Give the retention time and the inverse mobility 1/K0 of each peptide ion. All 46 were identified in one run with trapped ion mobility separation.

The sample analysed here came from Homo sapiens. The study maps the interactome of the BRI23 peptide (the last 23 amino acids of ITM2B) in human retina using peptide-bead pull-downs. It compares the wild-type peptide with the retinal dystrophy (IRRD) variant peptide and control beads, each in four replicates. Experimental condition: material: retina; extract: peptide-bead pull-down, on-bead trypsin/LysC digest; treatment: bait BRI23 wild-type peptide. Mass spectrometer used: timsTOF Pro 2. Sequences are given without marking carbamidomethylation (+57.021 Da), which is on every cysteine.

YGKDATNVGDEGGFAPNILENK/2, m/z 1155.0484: 28.2 min, 1/K0 1.232
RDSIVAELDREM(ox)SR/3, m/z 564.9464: 30.4 min, 1/K0 0.867
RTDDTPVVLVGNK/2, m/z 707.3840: 17.2 min, 1/K0 0.997
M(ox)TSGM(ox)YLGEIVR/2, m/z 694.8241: 32.5 min, 1/K0 0.976
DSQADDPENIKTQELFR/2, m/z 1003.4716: 25.6 min, 1/K0 1.156
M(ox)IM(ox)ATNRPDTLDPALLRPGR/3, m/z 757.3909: 25.9 min, 1/K0 0.998
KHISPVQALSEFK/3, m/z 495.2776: 25.6 min, 1/K0 0.791
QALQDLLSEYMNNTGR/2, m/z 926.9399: 41.9 min, 1/K0 1.131
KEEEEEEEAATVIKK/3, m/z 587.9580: 12.6 min, 1/K0 0.862
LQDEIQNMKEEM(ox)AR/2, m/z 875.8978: 14.5 min, 1/K0 1.098
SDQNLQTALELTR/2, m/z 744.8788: 30.2 min, 1/K0 1.017
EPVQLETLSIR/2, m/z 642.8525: 30.6 min, 1/K0 0.945
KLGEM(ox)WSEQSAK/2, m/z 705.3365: 16.2 min, 1/K0 0.988
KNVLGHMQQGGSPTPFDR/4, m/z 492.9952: 17.0 min, 1/K0 0.876
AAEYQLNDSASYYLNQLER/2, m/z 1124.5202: 37.1 min, 1/K0 1.235
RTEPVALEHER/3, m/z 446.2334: 8.5 min, 1/K0 0.784
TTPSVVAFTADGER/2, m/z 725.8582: 25.2 min, 1/K0 0.989
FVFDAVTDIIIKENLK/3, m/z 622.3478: 42.3 min, 1/K0 0.888
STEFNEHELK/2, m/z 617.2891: 11.9 min, 1/K0 0.960
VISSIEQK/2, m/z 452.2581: 9.6 min, 1/K0 0.790
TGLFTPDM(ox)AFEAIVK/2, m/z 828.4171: 41.5 min, 1/K0 1.086
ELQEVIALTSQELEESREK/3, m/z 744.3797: 38.8 min, 1/K0 0.997
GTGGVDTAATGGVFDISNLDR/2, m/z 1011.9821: 34.9 min, 1/K0 1.179
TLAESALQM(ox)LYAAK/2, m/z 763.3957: 36.5 min, 1/K0 1.075
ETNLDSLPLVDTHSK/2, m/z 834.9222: 27.5 min, 1/K0 1.146
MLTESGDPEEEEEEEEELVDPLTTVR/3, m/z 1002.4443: 37.7 min, 1/K0 1.143
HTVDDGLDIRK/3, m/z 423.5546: 11.0 min, 1/K0 0.753
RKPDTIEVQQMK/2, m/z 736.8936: 10.5 min, 1/K0 1.028
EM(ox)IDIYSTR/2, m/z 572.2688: 24.0 min, 1/K0 0.910
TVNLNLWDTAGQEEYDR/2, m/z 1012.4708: 34.5 min, 1/K0 1.178
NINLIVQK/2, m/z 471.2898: 21.7 min, 1/K0 0.820
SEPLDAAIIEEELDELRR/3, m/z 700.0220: 42.1 min, 1/K0 0.977
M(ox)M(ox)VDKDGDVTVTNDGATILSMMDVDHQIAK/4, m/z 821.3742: 37.4 min, 1/K0 1.084
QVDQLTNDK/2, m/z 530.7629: 8.2 min, 1/K0 0.854
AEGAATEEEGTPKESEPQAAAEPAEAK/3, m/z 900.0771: 10.8 min, 1/K0 1.061
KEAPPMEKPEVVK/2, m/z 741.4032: 10.0 min, 1/K0 1.020
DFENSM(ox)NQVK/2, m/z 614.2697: 9.3 min, 1/K0 0.890
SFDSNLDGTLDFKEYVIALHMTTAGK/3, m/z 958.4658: 41.8 min, 1/K0 1.160
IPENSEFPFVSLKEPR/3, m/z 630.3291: 33.9 min, 1/K0 0.940
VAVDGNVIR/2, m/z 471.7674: 11.6 min, 1/K0 0.804
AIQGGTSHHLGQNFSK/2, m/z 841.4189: 9.1 min, 1/K0 1.135
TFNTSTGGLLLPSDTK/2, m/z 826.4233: 30.3 min, 1/K0 1.099
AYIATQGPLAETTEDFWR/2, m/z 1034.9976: 38.5 min, 1/K0 1.204
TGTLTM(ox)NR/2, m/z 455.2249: 5.8 min, 1/K0 0.787
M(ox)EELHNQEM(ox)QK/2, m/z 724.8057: 8.7 min, 1/K0 0.980
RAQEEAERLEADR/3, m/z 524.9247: 8.9 min, 1/K0 0.816